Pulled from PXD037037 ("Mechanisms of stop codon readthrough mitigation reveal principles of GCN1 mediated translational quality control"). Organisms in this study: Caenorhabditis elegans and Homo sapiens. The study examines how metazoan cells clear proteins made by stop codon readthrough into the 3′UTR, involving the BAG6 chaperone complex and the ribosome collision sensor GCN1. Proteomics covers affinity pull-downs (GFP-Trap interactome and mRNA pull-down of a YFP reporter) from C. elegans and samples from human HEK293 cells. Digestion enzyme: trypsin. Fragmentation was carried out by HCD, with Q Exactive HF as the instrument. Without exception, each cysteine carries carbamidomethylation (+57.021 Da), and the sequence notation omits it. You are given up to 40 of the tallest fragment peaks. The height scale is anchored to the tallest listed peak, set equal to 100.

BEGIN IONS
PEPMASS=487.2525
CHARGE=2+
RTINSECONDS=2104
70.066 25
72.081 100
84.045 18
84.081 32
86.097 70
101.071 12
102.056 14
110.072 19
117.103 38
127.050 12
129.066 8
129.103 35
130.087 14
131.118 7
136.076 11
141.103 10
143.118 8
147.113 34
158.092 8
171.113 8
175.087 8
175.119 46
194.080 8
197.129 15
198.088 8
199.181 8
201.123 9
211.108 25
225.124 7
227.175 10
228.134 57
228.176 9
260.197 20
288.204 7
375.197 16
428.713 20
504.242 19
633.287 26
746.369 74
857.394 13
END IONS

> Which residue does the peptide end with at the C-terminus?
Arginine, R.

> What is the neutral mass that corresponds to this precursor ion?
Neutral mass: 972.490 Da; formula: (m/z − 1.00728) × 2.

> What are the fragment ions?
y1 +R	175.119
y3 +AE	375.197
y4 +E	504.242
y5 +E	633.287
y6 +L	746.369
b2 +VQ	228.134
y1-NH3	158.092
y7-NH3	857.394
y7-H2O++	428.713
b2-NH3	211.108
immonium V	72.081
immonium E-H2O	84.045
immonium L/I	86.097
immonium Q	101.071
immonium E	102.056

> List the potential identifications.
{"VQLEEAER": "99%"}

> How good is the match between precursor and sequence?
The expected m/z is 487.2511, making the error +2.9 ppm.

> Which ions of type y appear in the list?
y1, y3, y4, y5 and y6.

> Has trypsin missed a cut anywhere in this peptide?
There are none.